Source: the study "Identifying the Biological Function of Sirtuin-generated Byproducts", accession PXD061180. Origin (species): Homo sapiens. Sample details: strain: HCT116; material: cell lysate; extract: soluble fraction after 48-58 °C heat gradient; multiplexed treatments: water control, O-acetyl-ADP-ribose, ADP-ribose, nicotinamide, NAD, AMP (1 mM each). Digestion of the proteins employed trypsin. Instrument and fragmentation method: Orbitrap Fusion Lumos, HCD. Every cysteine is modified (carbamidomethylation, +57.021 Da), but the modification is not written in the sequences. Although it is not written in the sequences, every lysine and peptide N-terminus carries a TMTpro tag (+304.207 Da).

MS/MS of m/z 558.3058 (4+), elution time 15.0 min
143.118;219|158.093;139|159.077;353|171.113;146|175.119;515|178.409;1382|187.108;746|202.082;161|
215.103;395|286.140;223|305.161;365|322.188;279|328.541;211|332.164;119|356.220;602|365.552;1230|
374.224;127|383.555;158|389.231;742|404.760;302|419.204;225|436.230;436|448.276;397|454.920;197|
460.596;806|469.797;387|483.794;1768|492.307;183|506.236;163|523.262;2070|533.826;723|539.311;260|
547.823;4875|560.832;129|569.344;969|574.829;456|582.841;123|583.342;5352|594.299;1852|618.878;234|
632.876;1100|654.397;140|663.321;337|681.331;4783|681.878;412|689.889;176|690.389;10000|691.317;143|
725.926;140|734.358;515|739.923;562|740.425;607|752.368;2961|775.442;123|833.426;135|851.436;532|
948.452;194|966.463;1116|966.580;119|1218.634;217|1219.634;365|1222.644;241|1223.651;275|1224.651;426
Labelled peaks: internal-AV-28 (143.118) | y1-17 (158.093) | internal-SA (159.077) | internal-AV (171.113) | y1 (175.119) | internal-VD-28 (187.108) | internal-SN (202.082) | internal-VD (215.103) | internal-AVD (286.140) | y2-17 (305.161) | y2 (322.188) | y6-18^2 (332.164) | b7^3 (365.552) | b8^3 (389.231) | b4^2 (404.760) | y3-17 (419.204) | y3 (436.230) | b5^2 (448.276) | b10^3 (460.596) | b6^2 (483.794) | y4-17 (506.236) | y4 (523.262) | b7-17^2 (539.311) | b7^2 (547.823) | b8-17^2 (574.829) | b8^2 (583.342) | y5 (594.299) | b9^2 (632.876) | y6-18 (663.321) | y6 (681.331) | b10-17^2 (681.878) | b10^2 (690.389) | y7-18 (734.358) | b11^2 (739.923) | b11^2 isotope (740.425) | y7 (752.368) | b12^2 (775.442) | y8-18 (833.426) | y8 (851.436) | y9-18 (948.452) | y9 (966.463) | b6 (966.580)
Best candidate: RPLHSAQAVDVASASNFR
Reliability: high, 99%
Mods: only the fixed ones
Mass error: +0.1 ppm
Backbone bonds with an ion: 14 of 17